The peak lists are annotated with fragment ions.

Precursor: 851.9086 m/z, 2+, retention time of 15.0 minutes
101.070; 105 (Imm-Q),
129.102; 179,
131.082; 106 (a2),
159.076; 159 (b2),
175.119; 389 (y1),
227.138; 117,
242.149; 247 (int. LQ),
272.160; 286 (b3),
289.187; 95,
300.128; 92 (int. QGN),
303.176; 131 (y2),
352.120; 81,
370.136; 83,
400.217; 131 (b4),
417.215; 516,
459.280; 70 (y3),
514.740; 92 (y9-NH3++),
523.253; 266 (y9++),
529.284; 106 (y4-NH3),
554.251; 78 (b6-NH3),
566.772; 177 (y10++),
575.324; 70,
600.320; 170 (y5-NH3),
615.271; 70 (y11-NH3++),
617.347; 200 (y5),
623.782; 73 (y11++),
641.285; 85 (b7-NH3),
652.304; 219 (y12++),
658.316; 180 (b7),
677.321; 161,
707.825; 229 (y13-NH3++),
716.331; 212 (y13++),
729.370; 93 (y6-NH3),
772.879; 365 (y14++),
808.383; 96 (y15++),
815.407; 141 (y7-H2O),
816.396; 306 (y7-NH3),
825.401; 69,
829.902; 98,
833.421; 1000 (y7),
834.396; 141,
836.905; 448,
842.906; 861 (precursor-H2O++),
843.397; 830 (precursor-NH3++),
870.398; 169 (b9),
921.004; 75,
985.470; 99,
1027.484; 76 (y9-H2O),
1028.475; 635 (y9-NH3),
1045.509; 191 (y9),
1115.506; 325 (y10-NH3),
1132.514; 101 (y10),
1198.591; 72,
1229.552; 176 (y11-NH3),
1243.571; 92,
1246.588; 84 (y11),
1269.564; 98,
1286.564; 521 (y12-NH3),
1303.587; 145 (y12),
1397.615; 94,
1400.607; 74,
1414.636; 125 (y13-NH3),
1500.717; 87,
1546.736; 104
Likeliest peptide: SALQGNSPDSEASRQR
Match confidence: 0.99
Calculated mass: 1701.8030 Da; Error: -0.2 ppm; Neutral mass: 1701.803 Da

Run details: Experimental condition: run type: standard. Ion dissociation was performed by HCD. These are synthetic peptides, not a digest.